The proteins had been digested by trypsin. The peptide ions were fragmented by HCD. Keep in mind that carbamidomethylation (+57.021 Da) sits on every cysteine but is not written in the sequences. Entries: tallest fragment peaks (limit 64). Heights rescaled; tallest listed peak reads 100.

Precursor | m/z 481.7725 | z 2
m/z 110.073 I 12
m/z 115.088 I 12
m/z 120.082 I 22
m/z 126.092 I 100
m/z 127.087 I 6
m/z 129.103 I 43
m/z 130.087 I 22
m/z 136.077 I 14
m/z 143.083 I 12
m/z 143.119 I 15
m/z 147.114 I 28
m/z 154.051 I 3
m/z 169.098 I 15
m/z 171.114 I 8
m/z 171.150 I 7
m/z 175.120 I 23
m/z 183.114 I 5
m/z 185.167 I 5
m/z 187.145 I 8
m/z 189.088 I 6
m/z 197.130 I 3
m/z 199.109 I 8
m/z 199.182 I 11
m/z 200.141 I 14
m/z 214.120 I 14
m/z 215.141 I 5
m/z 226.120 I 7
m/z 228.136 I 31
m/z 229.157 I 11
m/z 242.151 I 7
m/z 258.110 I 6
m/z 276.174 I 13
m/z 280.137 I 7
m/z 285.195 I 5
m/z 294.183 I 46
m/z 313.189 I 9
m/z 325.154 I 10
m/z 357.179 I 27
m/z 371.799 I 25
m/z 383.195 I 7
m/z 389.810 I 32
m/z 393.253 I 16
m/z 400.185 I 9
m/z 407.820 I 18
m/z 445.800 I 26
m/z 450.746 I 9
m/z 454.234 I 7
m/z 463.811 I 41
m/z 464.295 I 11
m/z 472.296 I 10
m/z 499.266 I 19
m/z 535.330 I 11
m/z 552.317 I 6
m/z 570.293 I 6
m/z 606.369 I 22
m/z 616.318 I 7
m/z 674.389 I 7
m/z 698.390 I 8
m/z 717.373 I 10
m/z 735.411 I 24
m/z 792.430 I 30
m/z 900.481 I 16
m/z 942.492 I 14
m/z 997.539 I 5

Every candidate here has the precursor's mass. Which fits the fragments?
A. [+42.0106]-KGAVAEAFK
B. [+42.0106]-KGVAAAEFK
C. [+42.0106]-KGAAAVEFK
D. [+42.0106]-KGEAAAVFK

It is D, [+42.0106]-KGEAAAVFK.

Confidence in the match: secure
Fragment assignments: 120.082 = immonium F | 129.103 = y1-H2O | 130.087 = y1-NH3 | 143.119 = a1 | 147.114 = y1 | 171.114 = b1 | 200.141 = a2 | 214.120 = internal AAA | 228.136 = b2 | 242.151 = internal AAV | 258.110 = internal GEA | 276.174 = y2-H2O | 294.183 = y2 | 313.189 = internal AAAV | 357.179 = b3 | 393.253 = y3 | 464.295 = y4 | 535.330 = y5 | 570.293 = b6 | 606.369 = y6 | 735.411 = y7 | 792.430 = y8